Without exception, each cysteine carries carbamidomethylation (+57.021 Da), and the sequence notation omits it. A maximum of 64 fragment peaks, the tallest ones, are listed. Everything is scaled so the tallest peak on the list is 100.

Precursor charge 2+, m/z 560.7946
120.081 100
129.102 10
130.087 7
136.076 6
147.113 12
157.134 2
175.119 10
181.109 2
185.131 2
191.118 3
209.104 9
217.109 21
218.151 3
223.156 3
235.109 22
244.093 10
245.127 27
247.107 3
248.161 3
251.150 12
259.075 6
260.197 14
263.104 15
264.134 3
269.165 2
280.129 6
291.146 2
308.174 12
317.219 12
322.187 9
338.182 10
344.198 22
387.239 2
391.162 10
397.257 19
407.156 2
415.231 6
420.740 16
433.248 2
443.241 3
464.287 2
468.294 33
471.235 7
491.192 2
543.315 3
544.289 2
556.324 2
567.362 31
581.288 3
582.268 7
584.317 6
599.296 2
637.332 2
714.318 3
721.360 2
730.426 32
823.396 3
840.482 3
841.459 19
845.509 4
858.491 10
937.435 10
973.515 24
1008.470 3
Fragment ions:
* 147.113 = y1
* 260.197 = y2
* 397.257 = y3
* 468.294 = y4
* 567.362 = y5
* 730.426 = y6
* 858.491 = y7
* 973.515 = y8
* 263.104 = b2
* 391.162 = b3
* 129.102 = y1-H2O
* 130.087 = y1-NH3
* 841.459 = y7-NH3
* 235.109 = a2
* 181.109 = int AH-CO
* 209.104 = int AH
* 223.156 = int HL-CO
* 244.093 = int DQ
* 251.150 = int HL
* 308.174 = int VAH
* 322.187 = int AHL
* 407.156 = int DQY
* 471.235 = int YVAH
* 120.081 = Imm-F
* 136.076 = Imm-Y
Proposed peptide: FDQYVAHLK (firm)
Modified residues: none | Molecular formula: C53H77N13O14 | Monoisotopic mass: 1119.5713 Da | Mass error: +3.0 ppm | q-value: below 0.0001 | Source protein: Cell division protein ZapA (BruAb1_1709, Q57BF6) | Protein positions: 32-40 | Organism: Brucella abortus | Neutral mass: 1119.575 Da | Order not fixed by the main ion series: none

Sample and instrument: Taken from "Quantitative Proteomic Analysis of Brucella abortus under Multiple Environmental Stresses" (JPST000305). Organism(s): Brucella abortus. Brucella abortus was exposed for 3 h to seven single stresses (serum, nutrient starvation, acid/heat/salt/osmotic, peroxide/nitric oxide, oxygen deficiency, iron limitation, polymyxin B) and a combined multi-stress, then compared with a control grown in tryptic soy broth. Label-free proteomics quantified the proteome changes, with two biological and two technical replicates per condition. The proteins had been digested by trypsin. Data were collected on Q Exactive.